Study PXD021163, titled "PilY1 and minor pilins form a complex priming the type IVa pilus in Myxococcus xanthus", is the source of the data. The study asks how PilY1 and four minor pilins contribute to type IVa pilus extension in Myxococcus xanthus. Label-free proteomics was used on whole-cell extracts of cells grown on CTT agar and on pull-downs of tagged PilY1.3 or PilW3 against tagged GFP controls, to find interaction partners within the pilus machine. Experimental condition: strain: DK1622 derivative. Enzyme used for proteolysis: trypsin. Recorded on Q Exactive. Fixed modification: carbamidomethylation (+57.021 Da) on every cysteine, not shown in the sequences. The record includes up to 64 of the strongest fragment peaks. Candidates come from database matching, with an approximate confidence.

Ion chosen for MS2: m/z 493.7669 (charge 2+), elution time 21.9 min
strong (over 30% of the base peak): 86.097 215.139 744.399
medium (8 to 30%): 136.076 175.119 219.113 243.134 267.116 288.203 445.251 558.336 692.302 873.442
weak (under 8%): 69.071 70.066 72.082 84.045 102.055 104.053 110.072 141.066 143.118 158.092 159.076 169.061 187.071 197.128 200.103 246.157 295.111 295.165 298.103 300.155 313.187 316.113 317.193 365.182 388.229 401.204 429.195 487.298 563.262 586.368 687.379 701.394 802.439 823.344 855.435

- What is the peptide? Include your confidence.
  IEGELGAAAR
Est. probability: 0.99

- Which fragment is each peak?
  175.12 (y1 +R), 246.16 (y2 +A), 317.19 (y3 +A), 388.23 (y4 +A), 445.25 (y5 +G), 558.34 (y6 +L), 687.38 (y7 +E), 744.40 (y8 +G), 873.44 (y9 +E), 243.13 (b2 +IE), 300.16 (b3 +G), 429.20 (b4 +E), 158.09 (y1-17), 855.44 (y9-18), 215.14 (a2), 401.20 (a4), 200.10 (GAA internal), 298.10 (EGE-18 internal), 313.19 (LGAA internal), 316.11 (EGE internal), 84.05 (imm. E-18), 86.10 (imm. L/I), 102.06 (imm. E)
Likely also present: ADTDVQALR, charge 2, m/z 494.76; its peaks: 187.07 (b2), 288.20 (y2), 487.30 (y4), 586.37 (y5), 701.39 (y6), 802.44 (y7)